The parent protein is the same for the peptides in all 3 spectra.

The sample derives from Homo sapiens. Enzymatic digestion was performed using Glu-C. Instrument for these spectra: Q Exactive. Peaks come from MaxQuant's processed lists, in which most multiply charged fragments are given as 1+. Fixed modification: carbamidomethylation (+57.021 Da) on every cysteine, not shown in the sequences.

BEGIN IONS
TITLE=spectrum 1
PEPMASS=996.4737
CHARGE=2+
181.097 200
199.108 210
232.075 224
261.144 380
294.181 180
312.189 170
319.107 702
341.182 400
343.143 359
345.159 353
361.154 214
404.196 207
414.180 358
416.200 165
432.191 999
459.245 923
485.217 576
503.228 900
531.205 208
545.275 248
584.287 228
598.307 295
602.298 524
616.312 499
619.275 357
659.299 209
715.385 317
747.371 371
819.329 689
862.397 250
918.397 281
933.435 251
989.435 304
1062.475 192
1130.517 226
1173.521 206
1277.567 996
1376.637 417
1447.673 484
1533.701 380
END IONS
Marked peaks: 261.14 [y2 +LE]; 459.25 [y4 +PT]; 619.28 [y5 +C]; 747.37 [y6 +K]; 862.40 [y7 +D]; 933.44 [y8 +A]; 1062.48 [y9 +E]; 1277.57 [y11 +SQ]; 1376.64 [y12 +V]; 1447.67 [y13 +A]; 361.15 [b3 +ISC]; 432.19 [b4 +A]; 545.28 [b5 +L]; 616.31 [b6 +A]; 715.39 [b7 +V]; 1533.70 [b14]; 343.14 [b3-H2O]; 414.18 [b4-H2O]; 598.31 [b6-H2O]; 404.20 [a4]; 181.10 [int. PT-H2O]; 199.11 [int. PT]; 232.08 [int. CA]; 294.18 [int. PTL-H2O]; 312.19 [int. PTL]; 319.11 [int. SCA]; 345.16 [int. CAL]
First choice: ISCALAVSQEADKCPTLE
Confidence: 99%

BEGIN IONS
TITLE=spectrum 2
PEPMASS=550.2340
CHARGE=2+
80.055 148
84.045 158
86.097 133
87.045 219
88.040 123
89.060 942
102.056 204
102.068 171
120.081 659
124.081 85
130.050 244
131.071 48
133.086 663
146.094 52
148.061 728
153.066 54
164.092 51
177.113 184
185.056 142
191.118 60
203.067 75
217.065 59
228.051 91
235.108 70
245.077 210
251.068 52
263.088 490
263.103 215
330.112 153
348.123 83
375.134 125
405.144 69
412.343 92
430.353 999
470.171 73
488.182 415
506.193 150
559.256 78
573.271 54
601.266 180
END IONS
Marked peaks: 148.06 [y1 +E]; 263.09 [y2 +D]; 348.12 [b3 +[Acetyl]-ASM[Oxidation]]; 405.14 [b4 +G]; 506.19 [b5 +T]; 130.05 [y1-H2O]; 245.08 [y2-H2O]; 330.11 [b3-H2O]; 488.18 [b5-H2O]; 601.27 [b6-H2O]; 84.05 [immonium E-H2O]; 86.10 [immonium L/I]; 88.04 [immonium D]; 102.06 [immonium E]; 120.08 [immonium F]
First choice: [Acetyl]-ASM[Oxidation]GTLAFDE
Confidence: 99%

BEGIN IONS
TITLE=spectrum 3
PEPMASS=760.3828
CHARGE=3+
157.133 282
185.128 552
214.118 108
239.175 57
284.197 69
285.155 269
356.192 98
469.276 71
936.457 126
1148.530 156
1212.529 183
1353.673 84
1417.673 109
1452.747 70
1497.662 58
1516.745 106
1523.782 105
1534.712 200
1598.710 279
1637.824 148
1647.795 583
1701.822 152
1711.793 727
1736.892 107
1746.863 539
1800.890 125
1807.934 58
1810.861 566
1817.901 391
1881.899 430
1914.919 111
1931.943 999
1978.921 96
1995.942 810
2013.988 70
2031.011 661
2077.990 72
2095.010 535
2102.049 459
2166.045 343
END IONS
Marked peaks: 936.46 [y7]; 1212.53 [y9 +M[Oxidation]E]; 1497.66 [y12 +VAD]; 1598.71 [y13 +T]; 1711.79 [y14 +L]; 1810.86 [y15 +V]; 1881.90 [y16 +A]; 1995.94 [y17 +N]; 2095.01 [y18 +V]; 2166.05 [y19 +A]; 185.13 [b2 +IA]; 284.20 [b3 +V]; 469.28 [b5 +NA]; 1148.53 [y9-CH4SO]; 1534.71 [y13-CH4SO]; 1647.80 [y14-CH4SO]; 1746.86 [y15-CH4SO]; 1817.90 [y16-CH4SO]; 1931.94 [y17-CH4SO]; 1978.92 [y17-NH3]; 2031.01 [y18-CH4SO]; 2077.99 [y18-NH3]; 2102.05 [y19-CH4SO]; 157.13 [a2]; 214.12 [int. VN]; 285.16 [int. AVN]; 356.19 [int. AVNA]
First choice: IAVNAVLTVADM[Oxidation]ERRDVDFE
Confidence: 99%

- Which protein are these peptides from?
  T-complex protein 1 subunit epsilon (CCT5, P48643).

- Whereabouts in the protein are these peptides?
  ASMGTLAFDE (2-11), IAVNAVLTVADMERRDVDFE (188-207), ISCALAVSQEADKCPTLE (427-444).

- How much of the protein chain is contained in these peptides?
  The sequence coverage is 48 of 541 residues, equal to 9%.